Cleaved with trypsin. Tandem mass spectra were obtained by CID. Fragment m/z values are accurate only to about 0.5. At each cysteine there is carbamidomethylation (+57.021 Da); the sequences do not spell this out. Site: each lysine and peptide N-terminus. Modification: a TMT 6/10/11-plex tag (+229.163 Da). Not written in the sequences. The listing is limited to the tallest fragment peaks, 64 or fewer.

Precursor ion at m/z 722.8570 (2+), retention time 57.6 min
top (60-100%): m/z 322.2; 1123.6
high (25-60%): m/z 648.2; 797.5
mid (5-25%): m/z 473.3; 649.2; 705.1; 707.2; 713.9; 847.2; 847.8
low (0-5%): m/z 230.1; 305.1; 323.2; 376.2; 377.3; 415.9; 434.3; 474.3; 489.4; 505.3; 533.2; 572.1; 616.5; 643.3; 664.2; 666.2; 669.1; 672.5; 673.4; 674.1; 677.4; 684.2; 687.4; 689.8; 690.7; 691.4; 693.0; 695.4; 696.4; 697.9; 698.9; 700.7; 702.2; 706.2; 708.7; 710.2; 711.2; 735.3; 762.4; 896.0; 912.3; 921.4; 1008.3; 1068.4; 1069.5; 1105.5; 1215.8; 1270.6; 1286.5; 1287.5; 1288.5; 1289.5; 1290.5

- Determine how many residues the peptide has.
  Residue count: 10.

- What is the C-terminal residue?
  It is arginine (R).

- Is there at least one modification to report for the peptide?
  None to report.

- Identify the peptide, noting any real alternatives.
  FGVDSWSDFR [0.99]

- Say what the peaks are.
  322.2 = y(2) | 797.5 = y(6) | 434.3 = b(2) | 533.2 = b(3) | 648.2 = b(4) | 735.3 = b(5) | 921.4 = b(6) | 1123.6 = b(8) | 1270.6 = b(9) | 305.1 = y(2)-NH3 | 1105.5 = b(8)-H2O | 505.3 = a(3) | 713.9 = precursor-H2O++ | 649.2 = b(4) 13C

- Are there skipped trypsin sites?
  No missed cleavages.

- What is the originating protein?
  Inactive tyrosine-protein kinase PEAK1 (PEAK1, Q9H792), residues 1319 to 1328.

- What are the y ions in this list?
  y2 and y6.

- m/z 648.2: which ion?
  At m/z 648.2: b(4), corresponding to the first 4 residues (FGVD), charge 1+.